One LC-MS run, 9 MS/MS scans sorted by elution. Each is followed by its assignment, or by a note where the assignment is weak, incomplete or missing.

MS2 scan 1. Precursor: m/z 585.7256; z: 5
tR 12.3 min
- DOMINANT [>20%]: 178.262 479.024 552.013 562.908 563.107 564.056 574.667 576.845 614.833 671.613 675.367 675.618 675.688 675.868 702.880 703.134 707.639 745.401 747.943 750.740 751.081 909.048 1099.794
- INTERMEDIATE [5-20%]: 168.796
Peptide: not identified
Observed mass: 2923.592 Da

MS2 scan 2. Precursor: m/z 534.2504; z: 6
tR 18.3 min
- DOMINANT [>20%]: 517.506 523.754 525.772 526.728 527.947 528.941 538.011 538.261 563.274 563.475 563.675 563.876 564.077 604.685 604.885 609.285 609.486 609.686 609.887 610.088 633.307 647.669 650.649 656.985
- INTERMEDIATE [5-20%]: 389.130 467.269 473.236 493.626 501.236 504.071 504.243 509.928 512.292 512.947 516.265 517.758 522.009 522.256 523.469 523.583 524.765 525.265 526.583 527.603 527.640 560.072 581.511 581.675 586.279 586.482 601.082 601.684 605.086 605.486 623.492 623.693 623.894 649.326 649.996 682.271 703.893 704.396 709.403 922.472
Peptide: no peptide assigned
Observed mass: 3199.459 Da

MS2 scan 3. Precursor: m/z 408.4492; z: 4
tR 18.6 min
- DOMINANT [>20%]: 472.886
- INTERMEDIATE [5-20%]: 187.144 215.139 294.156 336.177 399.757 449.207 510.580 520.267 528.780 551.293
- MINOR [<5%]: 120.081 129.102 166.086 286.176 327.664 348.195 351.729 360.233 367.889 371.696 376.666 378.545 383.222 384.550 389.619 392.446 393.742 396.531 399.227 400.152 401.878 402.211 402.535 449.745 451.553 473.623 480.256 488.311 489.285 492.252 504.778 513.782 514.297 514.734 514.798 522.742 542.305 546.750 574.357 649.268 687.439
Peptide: TLAPM[+15.9949]RDQDGHARF
ID confidence: 90%
Modified residues: oxidation on M5
Backbone bonds with an ion: 5 of 13
Observed mass: 1629.768 Da
Order not fixed by the main ion series: P4-D9, G10-R13
Fragment matches:
472.89,y12+++
187.14,a2
449.21,y11+++
215.14,b2
510.58,y13+++
294.16,y5++
166.09,y1
522.74,b9++
286.18,b3
392.45,parent-CH4SO++++
120.08,Imm-F

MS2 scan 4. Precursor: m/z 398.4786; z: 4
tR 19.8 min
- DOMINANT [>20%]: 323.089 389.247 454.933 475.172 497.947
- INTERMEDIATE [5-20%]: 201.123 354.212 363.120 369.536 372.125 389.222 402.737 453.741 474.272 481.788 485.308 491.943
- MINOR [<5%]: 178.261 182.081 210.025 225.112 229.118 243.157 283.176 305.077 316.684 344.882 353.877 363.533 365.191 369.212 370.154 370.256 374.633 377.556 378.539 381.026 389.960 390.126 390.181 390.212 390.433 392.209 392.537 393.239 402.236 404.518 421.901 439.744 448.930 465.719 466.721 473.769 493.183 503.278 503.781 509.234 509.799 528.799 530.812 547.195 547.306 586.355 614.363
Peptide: VESVRPTHVTPQKL
ID confidence: 65%
Runners-up: anything else, probability 35%
Observed mass: 1589.885 Da
Fragment matches:
454.93,y12+++
497.95,y13+++
485.31,y4
369.54,b10+++
402.74,y7-H2O++
453.74,b8++
201.12,a2
229.12,b2
503.78,b9++ iso1
243.16,y4++
503.28,b9++
586.36,y5

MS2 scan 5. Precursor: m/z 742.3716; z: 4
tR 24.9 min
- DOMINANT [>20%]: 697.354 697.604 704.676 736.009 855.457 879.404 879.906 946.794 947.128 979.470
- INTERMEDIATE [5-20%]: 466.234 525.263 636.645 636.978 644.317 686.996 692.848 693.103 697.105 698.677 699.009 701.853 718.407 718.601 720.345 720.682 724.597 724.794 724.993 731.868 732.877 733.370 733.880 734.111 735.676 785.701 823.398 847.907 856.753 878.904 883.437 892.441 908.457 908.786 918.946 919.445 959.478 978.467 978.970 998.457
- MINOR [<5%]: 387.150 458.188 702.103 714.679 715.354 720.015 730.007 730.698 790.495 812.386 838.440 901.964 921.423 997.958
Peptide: KDGVVLGADTRSTSGSTVADKNC[+57.0215]SKIHY
ID confidence: 90%
Modified residues: carbamidomethylation on C23
Backbone bonds with an ion: 8 of 27
Observed mass: 2965.457 Da
Order not fixed by the main ion series: G3-V5, G7-D9, T10-A19, N22-Y28
Fragment matches:
704.68,y19+++
855.46,b9
947.13,y27+++ iso1
946.79,y27+++
908.79,y26+++ iso1
525.26,y8++
959.48,b20++
908.46,y26+++
823.40,y23+++
785.70,y22+++
921.42,y7
901.96,b19++

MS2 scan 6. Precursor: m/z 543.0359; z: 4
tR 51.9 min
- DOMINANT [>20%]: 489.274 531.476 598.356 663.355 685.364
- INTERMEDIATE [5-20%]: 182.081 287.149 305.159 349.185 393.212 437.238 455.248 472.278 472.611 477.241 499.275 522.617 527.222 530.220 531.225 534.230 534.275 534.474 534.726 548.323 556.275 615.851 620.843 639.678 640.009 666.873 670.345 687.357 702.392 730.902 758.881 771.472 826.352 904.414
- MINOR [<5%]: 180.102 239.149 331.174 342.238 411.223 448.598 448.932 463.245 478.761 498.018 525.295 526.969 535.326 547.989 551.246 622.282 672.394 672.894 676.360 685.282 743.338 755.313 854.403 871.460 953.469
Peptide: RSVVSIPHGPSIIAARDC[+57.0215]AY
ID confidence: 70%
Runners-up: anything else, probability 30%
Observed mass: 2168.114 Da
Fragment matches:
663.36,b19+++
182.08,y1
640.01,b18+++ iso1
615.85,b12++
472.61,b14+++ iso1
548.32,b16+++ iso1
639.68,b18+++
826.35,y7
472.28,b14+++
672.89,b13++ iso1
448.93,b13+++ iso1
547.99,b16+++
672.39,b13++
755.31,y6
448.60,b13+++

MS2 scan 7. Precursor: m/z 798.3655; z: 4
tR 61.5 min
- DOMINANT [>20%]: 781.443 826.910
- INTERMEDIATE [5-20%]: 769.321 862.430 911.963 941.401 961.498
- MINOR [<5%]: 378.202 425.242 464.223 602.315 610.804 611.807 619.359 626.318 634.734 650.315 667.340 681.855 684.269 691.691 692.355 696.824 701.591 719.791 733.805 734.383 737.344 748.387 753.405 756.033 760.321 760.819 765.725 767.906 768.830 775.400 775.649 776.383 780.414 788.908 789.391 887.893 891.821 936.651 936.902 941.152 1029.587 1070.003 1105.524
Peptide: no reliable match
Observed mass: 3189.433 Da

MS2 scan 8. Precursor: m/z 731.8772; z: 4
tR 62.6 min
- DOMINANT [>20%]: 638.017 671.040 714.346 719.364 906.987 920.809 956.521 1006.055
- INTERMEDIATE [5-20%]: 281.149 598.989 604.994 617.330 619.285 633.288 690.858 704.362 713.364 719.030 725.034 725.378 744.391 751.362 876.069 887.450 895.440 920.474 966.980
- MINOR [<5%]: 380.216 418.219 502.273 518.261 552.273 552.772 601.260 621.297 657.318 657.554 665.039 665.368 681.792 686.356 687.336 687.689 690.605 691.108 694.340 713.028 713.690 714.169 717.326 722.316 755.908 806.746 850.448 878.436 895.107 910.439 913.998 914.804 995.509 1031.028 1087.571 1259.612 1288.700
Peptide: IKIYEDEDKARKEEIEALGGEDKVF
ID confidence: 90%
Modified residues: none
Backbone bonds with an ion: 7 of 24
Observed mass: 2923.480 Da
Order not fixed by the main ion series: I1-K2, I3-E16, G20-K23
Fragment matches:
920.81,b24+++ iso1
920.47,b24+++
725.38,b18+++
751.36,y7
887.45,b23+++
895.44,y23+++ iso1
744.39,b19+++
694.34,y6
895.11,y23+++
687.69,b17+++
1031.03,b17++
1087.57,b18++
995.51,b16++

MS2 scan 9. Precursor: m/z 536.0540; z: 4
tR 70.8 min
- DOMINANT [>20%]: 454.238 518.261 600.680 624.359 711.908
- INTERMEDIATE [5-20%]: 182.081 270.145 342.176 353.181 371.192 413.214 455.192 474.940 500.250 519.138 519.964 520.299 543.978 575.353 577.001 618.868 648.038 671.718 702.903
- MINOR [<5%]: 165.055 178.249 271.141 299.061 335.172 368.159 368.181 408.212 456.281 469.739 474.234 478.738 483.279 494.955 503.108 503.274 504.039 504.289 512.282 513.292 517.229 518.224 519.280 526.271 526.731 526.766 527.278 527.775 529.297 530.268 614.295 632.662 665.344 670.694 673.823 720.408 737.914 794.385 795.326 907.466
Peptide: GAAAAAVFPDVSRGKIVAVRW
ID confidence: 65%
Runners-up: anything else, probability 35%
Observed mass: 2140.187 Da
Fragment matches:
600.68,y16+++
624.36,y17+++
577.00,y15+++
671.72,y19+++
543.98,y14+++
648.04,y18+++
413.21,b6
342.18,b5
504.29,y19++++ iso1
512.28,b7
494.96,y13+++
504.04,y19++++
271.14,b4
513.29,y4-H2O
456.28,y8-NH3++

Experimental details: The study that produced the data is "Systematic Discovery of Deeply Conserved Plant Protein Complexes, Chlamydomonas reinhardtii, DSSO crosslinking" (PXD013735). The sample comes from Chlamydomonas reinhardtii. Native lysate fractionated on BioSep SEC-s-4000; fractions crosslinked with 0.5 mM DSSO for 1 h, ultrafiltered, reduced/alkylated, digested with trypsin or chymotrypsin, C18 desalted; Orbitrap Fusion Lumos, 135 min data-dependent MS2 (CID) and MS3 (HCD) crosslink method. Experimental condition: run type: fraction series; strain: UTEX 90; material: whole-cell native extract; treatment: DSSO crosslinking (0.5 mM, 1 hour); extract: size exclusion chromatography fraction of native extract; fraction: SEC fraction 16. Proteolytic enzyme: chymotrypsin. Data were collected with CID fragmentation on Orbitrap Fusion Lumos.